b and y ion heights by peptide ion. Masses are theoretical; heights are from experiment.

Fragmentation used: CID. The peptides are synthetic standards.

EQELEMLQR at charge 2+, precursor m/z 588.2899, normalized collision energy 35
175.1190 / 9 = y1,
258.1085 / 6 = b2,
303.1775 / 43 = y2,
338.6760 / 2 = y5^2,
387.1510 / 5 = b3,
395.2180 / 1 = y6^2,
416.2616 / 49 = y3,
459.7393 / 7 = y7^2,
500.2351 / 6 = b4,
523.7686 / 2 = y8^2,
547.3021 / 100 = y4,
629.2777 / 5 = b5,
676.3447 / 88 = y5,
760.3182 / 3 = b6,
789.4287 / 33 = y6,
873.4022 / 5 = b7,
918.4713 / 28 = y7,
1001.4608 / 5 = b8,
1046.5299 / 1 = y8

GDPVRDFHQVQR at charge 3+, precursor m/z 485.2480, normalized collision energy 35
152.0924 / 1 = y2^2,
173.0557 / 1 = b2,
175.1190 / 1 = y1,
201.6266 / 1 = y3^2,
263.1426 / 1 = b5^2,
265.6559 / 1 = y4^2,
270.1085 / 1 = b3,
303.1775 / 2 = y2,
320.6561 / 1 = b6^2,
334.1854 / 8 = y5^2,
394.1903 / 1 = b7^2,
402.2459 / 11 = y3,
407.7196 / 100 = y6^2,
462.7198 / 12 = b8^2,
465.2330 / 1 = y7^2,
525.2780 / 1 = b5,
526.7490 / 8 = b9^2,
530.3045 / 22 = y4,
543.2836 / 3 = y8^2,
576.2833 / 2 = b10^2,
592.8178 / 2 = y9^2,
640.3049 / 42 = b6,
640.3126 / 42 = b11^2,
641.3442 / 31 = y10^2,
667.3634 / 1 = y5,
698.8577 / 1 = y11^2,
787.3734 / 2 = b7,
814.4318 / 1 = y6,
924.4323 / 1 = b8,
929.4588 / 1 = y7

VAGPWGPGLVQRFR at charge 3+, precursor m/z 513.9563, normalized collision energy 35
171.1128 / 4 = b2,
175.1190 / 1 = y1,
228.1343 / 2 = b3,
239.6479 / 1 = y3^2,
322.1874 / 1 = y2,
325.1870 / 1 = b4,
353.2114 / 1 = y5^2,
409.7534 / 1 = y6^2,
438.2641 / 34 = y7^2,
478.2885 / 1 = y3,
486.7905 / 6 = y8^2,
568.2878 / 2 = b6,
606.3470 / 1 = y4,
608.3409 / 8 = y10^2,
656.8673 / 15 = y11^2,
665.3406 / 1 = b7,
683.3749 / 1 = b13^2,
685.3780 / 100 = y12^2,
705.4155 / 1 = y5,
720.8966 / 25 = y13^2,
835.4461 / 1 = b9,
875.5210 / 1 = y7,
934.5145 / 1 = b10

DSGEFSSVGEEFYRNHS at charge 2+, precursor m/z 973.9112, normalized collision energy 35
357.1517 / 2 = y3,
389.1303 / 4 = b4,
513.2528 / 9 = y4,
536.1987 / 4 = b5,
541.2385 / 5 = y8^2,
619.2834 / 7 = y10^2,
623.2308 / 9 = b6,
676.3162 / 15 = y5,
706.3155 / 10 = y12^2,
710.2628 / 6 = b7,
779.8497 / 12 = y13^2,
809.3312 / 10 = b8,
823.3846 / 22 = y6,
844.3710 / 9 = y14^2,
852.8605 / 6 = b15^2,
866.3527 / 9 = b9,
872.8817 / 43 = y15^2,
916.3977 / 100 = y16^2,
921.3899 / 97 = b16^2,
952.4272 / 38 = y7,
995.3953 / 4 = b10,
1081.4697 / 9 = y8,
1124.4379 / 4 = b11,
1138.4912 / 59 = y9,
1237.5596 / 9 = y10,
1271.5062 / 3 = b12,
1324.5917 / 12 = y11,
1411.6237 / 10 = y12,
1434.5696 / 2 = b13,
1558.6921 / 5 = y13,
1590.6707 / 12 = b14,
1687.7347 / 1 = y14,
1704.7136 / 3 = b15,
1744.7561 / 1 = y15,
1831.7882 / 1 = y16

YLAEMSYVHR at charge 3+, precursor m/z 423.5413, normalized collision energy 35
156.5926 / 1 = y2^2,
175.1190 / 1 = y1,
206.1268 / 1 = y3^2,
277.1547 / 20 = b2,
287.6584 / 1 = y4^2,
312.1779 / 2 = y2,
331.1745 / 2 = y5^2,
348.1918 / 2 = b3,
396.6947 / 6 = y6^2,
411.2463 / 10 = y3,
461.2160 / 7 = y7^2,
477.2344 / 1 = b4,
496.7346 / 100 = y8^2,
547.7524 / 1 = b9^2,
553.2766 / 14 = y9^2,
574.3096 / 1 = y4,
608.2748 / 1 = b5,
661.3416 / 2 = y5,
695.3069 / 1 = b6,
792.3821 / 1 = y6,
858.3702 / 1 = b7,
921.4247 / 1 = y7

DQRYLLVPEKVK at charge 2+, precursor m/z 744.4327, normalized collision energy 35
244.0928 / 1 = b2,
246.1812 / 1 = y2,
350.2236 / 1 = y6^2,
374.2762 / 2 = y3,
395.2163 / 1 = b6^2,
400.1939 / 1 = b3,
463.3077 / 1 = y8^2,
493.2769 / 1 = b8^2,
503.3188 / 1 = y4,
563.2573 / 1 = b4,
600.3715 / 16 = y5,
621.8457 / 2 = b10^2,
622.8899 / 4 = y10^2,
671.3799 / 16 = b11^2,
676.3413 / 2 = b5,
686.9192 / 100 = y11^2,
699.4399 / 4 = y6,
789.4254 / 4 = b6,
812.5240 / 1 = y7,
888.4938 / 32 = b7,
925.6081 / 1 = y8,
985.5466 / 1 = b8,
1088.6714 / 1 = y9,
1114.5891 / 5 = b9,
1242.6841 / 4 = b10,
1244.7725 / 1 = y10,
1341.7526 / 1 = b11

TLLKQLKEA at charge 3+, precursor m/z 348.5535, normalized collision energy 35
174.0999 / 1 = y3^2,
215.1390 / 12 = b2,
219.0975 / 1 = y2,
230.6419 / 1 = y4^2,
294.6712 / 1 = y5^2,
328.2231 / 1 = b3,
347.1925 / 1 = y3,
349.2340 / 1 = b6^2,
358.7187 / 2 = y6^2,
413.2815 / 1 = b7^2,
415.2607 / 100 = y7^2,
456.3181 / 1 = b4,
460.2766 / 1 = y4,
471.8028 / 9 = y8^2,
477.8028 / 1 = b8^2,
584.3766 / 1 = b5,
588.3351 / 1 = y5,
697.4607 / 1 = b6,
716.4301 / 1 = y6

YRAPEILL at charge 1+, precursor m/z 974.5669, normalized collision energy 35
320.1717 / 26 = b2,
358.2700 / 1 = y3,
391.2088 / 18 = b3,
487.3126 / 4 = y4,
488.2616 / 3 = b4,
584.3654 / 15 = y5,
617.3042 / 100 = b5,
655.4025 / 7 = y6,
730.3882 / 24 = b6,
811.5036 / 7 = y7,
843.4723 / 74 = b7

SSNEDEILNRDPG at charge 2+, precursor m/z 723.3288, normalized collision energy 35
288.1190 / 10 = y3,
289.1143 / 2 = b3,
336.1772 / 1 = y6^2,
418.1569 / 4 = b4,
444.2201 / 19 = y4,
457.2405 / 1 = y8^2,
533.1838 / 5 = b5,
558.2631 / 52 = y5,
579.2753 / 1 = y10^2,
579.7729 / 1 = b10^2,
636.2968 / 7 = y11^2,
637.2864 / 45 = b11^2,
662.2264 / 8 = b6,
671.3471 / 54 = y6,
685.8127 / 11 = b12^2,
775.3104 / 17 = b7,
784.4312 / 18 = y7,
888.3945 / 17 = b8,
913.4738 / 12 = y8,
1002.4374 / 7 = b9,
1028.5007 / 13 = y9,
1157.5433 / 3 = y10,
1158.5386 / 27 = b10,
1271.5862 / 1 = y11,
1273.5656 / 100 = b11,
1358.6183 / 1 = y12,
1370.6183 / 1 = b12

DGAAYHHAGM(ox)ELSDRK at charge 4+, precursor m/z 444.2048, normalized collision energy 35
140.0851 / 1 = y3^3,
147.1128 / 1 = y1,
152.1106 / 3 = y2^2,
169.0958 / 1 = y4^3,
173.0557 / 10 = b2,
244.0928 / 9 = b3,
251.4419 / 1 = b7^3,
253.1401 / 2 = y4^2,
275.1209 / 1 = b8^3,
294.1281 / 1 = b9^3,
303.2139 / 3 = y2,
309.6821 / 8 = y5^2,
315.1299 / 3 = b4,
317.8236 / 1 = y8^3,
341.5027 / 1 = y9^3,
343.1399 / 1 = b10^3,
374.2034 / 1 = y6^2,
376.6592 / 1 = b7^2,
386.1541 / 3 = b11^3,
387.1890 / 5 = y10^3,
418.2408 / 5 = y3,
423.8488 / 46 = b12^3,
432.8753 / 22 = y11^3,
452.8594 / 1 = b13^3,
476.2318 / 3 = y8^2,
478.1932 / 2 = b5,
487.2297 / 44 = y12^3,
505.2729 / 19 = y4,
510.9088 / 100 = y13^3,
511.7504 / 32 = y9^2,
514.2062 / 2 = b10^2,
534.5878 / 59 = y14^3,
543.2355 / 1 = b15^3,
553.5950 / 17 = y15^3,
578.7275 / 20 = b11^2,
580.2798 / 10 = y10^2,
618.3569 / 2 = y5,
635.2695 / 1 = b12^2,
648.8093 / 1 = y11^2,
678.7855 / 1 = b13^2,
730.3410 / 1 = y12^2,
736.2990 / 4 = b14^2,
747.3995 / 1 = y6,
752.3110 / 1 = b7,
765.8596 / 1 = y13^2,
823.3482 / 1 = b8,
829.8888 / 1 = y15^2,
951.4564 / 1 = y8

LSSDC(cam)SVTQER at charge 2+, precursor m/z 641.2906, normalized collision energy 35
201.1234 / 2 = b2,
288.1554 / 1 = b3,
304.1616 / 11 = y2,
360.1878 / 1 = y6^2,
403.1823 / 7 = b4,
432.2201 / 17 = y3,
440.2031 / 10 = y7^2,
497.7166 / 2 = y8^2,
533.2678 / 65 = y4,
541.2325 / 34 = y9^2,
563.2130 / 11 = b5,
584.7486 / 17 = y10^2,
632.3362 / 100 = y5,
650.2450 / 2 = b6,
719.3682 / 36 = y6,
749.3134 / 7 = b7,
850.3611 / 2 = b8,
879.3989 / 30 = y7,
978.4197 / 6 = b9,
994.4258 / 10 = y8,
1081.4579 / 23 = y9,
1107.4623 / 4 = b10,
1168.4899 / 3 = y10

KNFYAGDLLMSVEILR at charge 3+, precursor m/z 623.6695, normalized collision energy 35
175.1190 / 2 = y1,
201.1472 / 5 = y3^2,
243.1452 / 16 = b2,
277.1421 / 3 = b4^2,
288.2030 / 23 = y2,
315.2027 / 7 = y5^2,
341.1714 / 4 = b6^2,
358.7187 / 6 = y6^2,
390.2136 / 8 = b3,
398.6848 / 6 = b7^2,
401.2871 / 37 = y3,
424.2390 / 33 = y7^2,
455.2269 / 15 = b8^2,
480.7810 / 18 = y8^2,
511.7689 / 38 = b9^2,
530.3297 / 100 = y4,
537.3230 / 14 = y9^2,
553.2769 / 14 = b4,
577.2892 / 54 = b10^2,
594.8365 / 62 = y10^2,
624.3140 / 2 = b5,
629.3981 / 43 = y5,
658.8658 / 7 = y12^2,
670.3394 / 48 = b12^2,
681.3355 / 3 = b6,
716.4301 / 86 = y6,
734.8607 / 34 = b13^2,
740.3974 / 10 = y13^2,
791.4027 / 44 = b14^2,
796.3624 / 16 = b7,
813.9316 / 36 = y14^2,
847.4706 / 94 = y7,
909.4465 / 31 = b8,
960.5547 / 9 = y8,
1022.5306 / 25 = b9,
1073.6387 / 3 = y9,
1153.5710 / 6 = b10,
1188.6656 / 1 = y10,
1240.6030 / 1 = b11,
1245.6871 / 1 = y11